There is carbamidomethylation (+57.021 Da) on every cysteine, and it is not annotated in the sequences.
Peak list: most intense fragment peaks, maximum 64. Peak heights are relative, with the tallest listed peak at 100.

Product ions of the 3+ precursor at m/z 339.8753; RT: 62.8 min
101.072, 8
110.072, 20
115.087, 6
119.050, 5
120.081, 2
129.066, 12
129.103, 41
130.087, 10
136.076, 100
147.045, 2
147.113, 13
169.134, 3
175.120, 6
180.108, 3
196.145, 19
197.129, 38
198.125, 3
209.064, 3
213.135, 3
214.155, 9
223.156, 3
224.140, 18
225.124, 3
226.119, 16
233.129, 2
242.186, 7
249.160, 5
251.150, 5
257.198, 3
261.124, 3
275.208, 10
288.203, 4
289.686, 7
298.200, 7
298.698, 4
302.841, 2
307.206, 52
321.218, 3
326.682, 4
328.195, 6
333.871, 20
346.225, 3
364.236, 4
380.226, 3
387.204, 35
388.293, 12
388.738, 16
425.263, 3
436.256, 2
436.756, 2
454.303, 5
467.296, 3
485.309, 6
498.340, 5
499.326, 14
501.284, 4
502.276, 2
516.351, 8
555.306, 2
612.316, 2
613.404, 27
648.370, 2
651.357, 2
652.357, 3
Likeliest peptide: QIYPQLKK
P(correct): 99%
Molecular formula: C48H80N12O12; Calculated monoisotopic mass: 1016.6019 Da; Explained intensity: 68%; Bond coverage: 6 of 7; Species: Homo sapiens; Observed mass: 1016.604 Da; Residues the ladder does not order: Q1-I2
Assignments:
147.113 y_1
275.208 y_2
388.293 y_3
516.351 y_4
613.404 y_5
307.206 y_5++
388.738 y_6++
436.256 b_7++
129.103 y_1-H2O
130.087 y_1-NH3
257.198 y_2-H2O
498.340 y_4-H2O
499.326 y_4-NH3
380.226 y_6-NH3++
224.140 b_2-H2O
225.124 b_2-NH3
387.204 b_3-H2O
612.316 b_5-H2O
101.072 a_1
214.155 a_2
333.871 prec-H2O+++
198.125 internal-PQ-CO
226.119 internal-PQ
233.129 internal-YP-CO
242.186 internal-LK
261.124 internal-YP
467.296 internal-PQLK
136.076 imm. Y

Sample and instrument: The specimen is from Homo sapiens. Experimental condition: method: Q Exactive, LC-MS/MS. The digest was prepared with trypsin. Frag. method: HCD.